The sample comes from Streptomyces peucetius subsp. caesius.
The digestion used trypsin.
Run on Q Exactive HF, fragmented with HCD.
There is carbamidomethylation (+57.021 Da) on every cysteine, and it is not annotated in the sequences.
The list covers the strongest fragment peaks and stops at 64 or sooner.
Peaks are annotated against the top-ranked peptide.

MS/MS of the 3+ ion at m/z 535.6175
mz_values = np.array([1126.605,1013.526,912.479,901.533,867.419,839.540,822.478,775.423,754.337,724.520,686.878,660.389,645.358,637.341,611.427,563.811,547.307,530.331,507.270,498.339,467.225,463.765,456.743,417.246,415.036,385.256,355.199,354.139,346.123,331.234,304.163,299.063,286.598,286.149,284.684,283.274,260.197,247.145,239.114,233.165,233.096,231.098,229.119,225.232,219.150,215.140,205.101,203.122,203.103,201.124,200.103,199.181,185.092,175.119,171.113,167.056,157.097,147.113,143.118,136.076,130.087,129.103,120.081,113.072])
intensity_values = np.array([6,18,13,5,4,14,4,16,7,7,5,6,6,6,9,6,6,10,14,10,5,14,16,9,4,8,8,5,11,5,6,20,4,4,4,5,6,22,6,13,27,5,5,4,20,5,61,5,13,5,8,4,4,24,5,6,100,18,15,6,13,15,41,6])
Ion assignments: 147.11 -> y1 +K | 260.20 -> y2 +L | 331.23 -> y3 +A | 547.31 -> y5 +SE | 660.39 -> y6 +L | 775.42 -> y7 +D | 912.48 -> y8 +H | 456.74 -> y8++ | 1013.53 -> y9 +T | 507.27 -> y9++ | 1126.61 -> y10 +I | 563.81 -> y10++ | 637.34 -> y11++ +F | 686.88 -> y12++ +V | 233.10 -> b2 +TM | 129.10 -> y1-H2O | 130.09 -> y1-NH3 | 205.10 -> a2 | 354.14 -> internal THD | 467.23 -> internal ITHD | 120.08 -> imm. F
Putative peptide: TMVFITHDLSEALK (secure, 99%)
Mods: none | Theoretical neutral mass: 1603.8280 Da | Error: +1.7 ppm | Matched intensity: 40% | Cleavages seen: 11 of 13 | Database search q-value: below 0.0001 | Source protein: Glycine betaine/L-proline ABC transporter ATP-binding protein (OGH68_22455, A0ABY6IDD2) | Protein positions: 281-294 | Organism: Streptomyces peucetius | Order not shown by the fragments: T1-M2, S10-E11